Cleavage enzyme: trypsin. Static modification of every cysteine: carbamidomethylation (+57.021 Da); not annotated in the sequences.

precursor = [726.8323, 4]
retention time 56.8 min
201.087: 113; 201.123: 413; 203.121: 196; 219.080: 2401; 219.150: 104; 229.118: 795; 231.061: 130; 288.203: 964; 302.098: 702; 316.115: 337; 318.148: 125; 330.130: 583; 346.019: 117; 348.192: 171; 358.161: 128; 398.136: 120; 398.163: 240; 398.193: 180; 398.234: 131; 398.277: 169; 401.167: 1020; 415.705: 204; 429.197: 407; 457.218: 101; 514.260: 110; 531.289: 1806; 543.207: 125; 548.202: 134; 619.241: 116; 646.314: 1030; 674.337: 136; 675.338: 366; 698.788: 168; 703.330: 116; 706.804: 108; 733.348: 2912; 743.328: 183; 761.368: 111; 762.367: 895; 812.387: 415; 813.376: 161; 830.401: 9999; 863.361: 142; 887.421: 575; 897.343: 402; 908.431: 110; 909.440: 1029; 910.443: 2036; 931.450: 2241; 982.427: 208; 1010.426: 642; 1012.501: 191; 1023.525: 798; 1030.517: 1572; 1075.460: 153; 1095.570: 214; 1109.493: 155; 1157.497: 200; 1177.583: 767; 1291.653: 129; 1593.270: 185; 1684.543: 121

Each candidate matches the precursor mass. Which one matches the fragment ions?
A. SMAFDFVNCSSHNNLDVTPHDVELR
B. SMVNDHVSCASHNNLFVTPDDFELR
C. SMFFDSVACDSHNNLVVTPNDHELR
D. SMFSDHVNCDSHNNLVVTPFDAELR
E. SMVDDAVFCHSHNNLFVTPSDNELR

E, which is SMVDDAVFCHSHNNLFVTPSDNELR. Number of matched b and y ions: 2 for A, 3 for B, 3 for C, 2 for D and 13 for E.

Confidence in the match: secure, 99%
Annotated peaks: int. VT 201.123, b2 219.080, int. DD 231.061, y2 288.203, int. DDA 302.098, b3 318.148, int. VDD 330.130, int. FVT 348.192, int. VDDA 401.167, y7^2+ 415.705, y8-H2O^2+ 457.218, y4-NH3 514.260, y4 531.289, int. PSDNE 543.207, b5 548.202, b6 619.241, y5 646.314, y6 733.348, y7-H2O 812.387, y7-NH3 813.376, y7 830.401, y8 931.450, y9-H2O 1012.501, y9 1030.517, y10 1177.583
Another precursor seems to contribute: LDEAIFSGQWQR, 2+, precursor 725.36. Ions: b2 229.118, b3 358.161, b4 429.197, y5 674.337, y6 761.368